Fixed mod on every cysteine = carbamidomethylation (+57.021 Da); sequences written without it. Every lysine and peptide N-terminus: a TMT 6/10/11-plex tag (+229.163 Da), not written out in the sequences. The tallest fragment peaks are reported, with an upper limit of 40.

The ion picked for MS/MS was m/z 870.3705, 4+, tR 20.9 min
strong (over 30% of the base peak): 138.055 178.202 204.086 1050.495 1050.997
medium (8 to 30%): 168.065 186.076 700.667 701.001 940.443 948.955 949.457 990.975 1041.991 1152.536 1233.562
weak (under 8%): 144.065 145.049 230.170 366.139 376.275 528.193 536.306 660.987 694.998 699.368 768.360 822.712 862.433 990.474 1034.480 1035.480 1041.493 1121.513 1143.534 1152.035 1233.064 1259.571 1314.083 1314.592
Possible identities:
  ANHSHSGDYYCK with an N-glycan of about 1582 Da, composition not settled: 0.90
Measured neutral mass: 3477.453 Da
Identified fragments:
m/z 1050.997: Y1(2+) M+1
m/z 138.055: HexNAc fragment
m/z 1050.495: Y1(2+)
m/z 204.086: HexNAc
m/z 168.065: HexNAc-2H2O
m/z 949.457: Y0(2+) M+1
m/z 1152.536: Y2(2+) M+1
m/z 186.076: HexNAc-H2O
m/z 948.955: Y0(2+)
m/z 1233.562: Y3(2+) M+1
m/z 700.667: Y1(3+)
m/z 1152.035: Y2(2+)
m/z 144.065: HexNAc fragment
m/z 862.433: y4
m/z 1035.480: b8
m/z 366.139: HexHexNAc
m/z 1121.513: y7
m/z 1314.592: Y4(2+) M+1
m/z 768.360: Y2(3+)
m/z 536.306: y2
m/z 1233.064: Y3(2+)
m/z 376.275: y1
m/z 1034.480: y6
m/z 528.193: Hex2HexNAc
m/z 230.170: intact tag
m/z 1314.083: Y4(2+)
m/z 699.368: y3

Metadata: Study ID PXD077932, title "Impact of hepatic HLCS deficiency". Sample species: Mus musculus. Study of how liver-specific loss of the biotin ligase Hlcs, which removes all biotin-dependent carboxylation, changes the liver proteome. Livers of 24 h fasted Hlcs floxed mice injected with eGFP (control) or iCre virus were pooled in one TMT 10-plex set and fractionated into 24 fractions. The sample: run type: fraction series; material: liver; genotype: Hlcs floxed; time: 24 h fasted; tmt mix: eGFP-injected control and iCre-injected Hlcs liver knockout; fraction: 17. The digestion used trypsin. Mass spectrometer: Orbitrap Fusion Lumos. Fragmentation method: HCD.